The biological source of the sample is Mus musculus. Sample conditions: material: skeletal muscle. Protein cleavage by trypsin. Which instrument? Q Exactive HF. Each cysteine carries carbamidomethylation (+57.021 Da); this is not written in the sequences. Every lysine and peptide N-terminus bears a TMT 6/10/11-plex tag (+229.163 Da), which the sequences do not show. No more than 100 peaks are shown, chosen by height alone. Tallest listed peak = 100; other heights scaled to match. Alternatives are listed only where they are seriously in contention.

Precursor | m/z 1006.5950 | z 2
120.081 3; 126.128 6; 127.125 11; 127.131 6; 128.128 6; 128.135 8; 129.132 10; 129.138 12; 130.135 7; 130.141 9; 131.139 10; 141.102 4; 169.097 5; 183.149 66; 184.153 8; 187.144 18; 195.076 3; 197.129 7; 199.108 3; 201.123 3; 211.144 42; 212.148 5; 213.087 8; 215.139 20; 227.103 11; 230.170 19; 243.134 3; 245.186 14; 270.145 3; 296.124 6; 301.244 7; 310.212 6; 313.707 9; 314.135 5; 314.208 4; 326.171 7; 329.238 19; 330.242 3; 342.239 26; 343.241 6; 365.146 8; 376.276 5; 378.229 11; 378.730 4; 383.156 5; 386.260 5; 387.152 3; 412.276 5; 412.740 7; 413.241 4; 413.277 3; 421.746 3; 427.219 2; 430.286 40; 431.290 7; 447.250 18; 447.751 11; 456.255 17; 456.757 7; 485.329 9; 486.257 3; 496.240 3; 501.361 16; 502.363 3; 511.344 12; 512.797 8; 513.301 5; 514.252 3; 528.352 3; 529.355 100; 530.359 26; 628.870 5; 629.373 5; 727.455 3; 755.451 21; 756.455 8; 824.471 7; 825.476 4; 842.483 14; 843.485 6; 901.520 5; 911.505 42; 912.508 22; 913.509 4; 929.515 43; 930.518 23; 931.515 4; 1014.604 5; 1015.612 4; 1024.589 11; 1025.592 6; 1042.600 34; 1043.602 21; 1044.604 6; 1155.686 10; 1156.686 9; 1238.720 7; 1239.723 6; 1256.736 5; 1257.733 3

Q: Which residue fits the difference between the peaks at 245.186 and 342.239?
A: Taking the difference yields 97.053, in agreement with proline (P), residue mass 97.053.

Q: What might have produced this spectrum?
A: VTVPESSLITLETAPLL [0.99]

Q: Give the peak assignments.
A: 529.36 [b3] | 183.15 [internal PL-28] | 929.52 [b7] | 211.14 [internal PL] | 911.51 [b7-18] | 430.29 [b2] | 1042.60 [b8] | 530.36 [b3+i] | 342.24 [y3] | 930.52 [b7+i] | 912.51 [b7-18+i] | 755.45 [b5] | 1043.60 [b8+i] | 215.14 [internal IT] | 329.24 [b1] | 230.17 [intact tag] | 187.14 [internal IT-28] | 501.36 [a3] | 245.19 [y2] | 842.48 [b6] | 511.34 [b3-18] | 129.14 [reporter] | 227.10 [internal PE] | 127.13 [reporter] | 1024.59 [b8-18] | 129.13 [reporter] | 131.14 [reporter] | 1155.69 [b9] | 130.14 [reporter] | 1156.69 [b9+i] | 756.46 [b5+i] | 128.14 [reporter] | 184.15 [internal PL-28+i] | 130.14 [reporter] | 326.17 [internal VPE] | 197.13 [internal VP] | 824.47 [b6-18] | 431.29 [b2+i] | 301.24 [a1] | 1238.72 [b10-18] | 1044.60 [b8+2i] | 127.13 [reporter] | 1025.59 [b8-18+i] | 296.12 [internal PES-18] | 843.49 [b6+i] | 126.13 [reporter] | 1239.72 [b10-18+i] | 128.13 [reporter] | 343.24 [y3+i] | 1014.60 [a8] | 169.10 [internal AP] | 412.28 [b2-18] | 1256.74 [b10] | 212.15 [internal PL+i] | 901.52 [a7] | 314.14 [internal PES] | 913.51 [b7-18+2i] | 825.48 [b6-18+i] | 314.21 [internal SLI] | 141.10 [internal AP-28] | 1015.61 [a8+i] | 931.52 [b7+2i] | 502.36 [a3+i] | 199.11 [internal PE-28] | 1257.73 [b10+i] | 243.13 [internal LE] | 413.28 [b2-18+i] | 514.25 [internal PESSL] | 330.24 [b1+i] | 270.15 [internal TAP] | 201.12 [internal TV] | 727.46 [a5] | 427.22 [internal TVPE]

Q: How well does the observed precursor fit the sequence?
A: The calculated m/z comes out at 1006.5901, for an error of +4.9 ppm.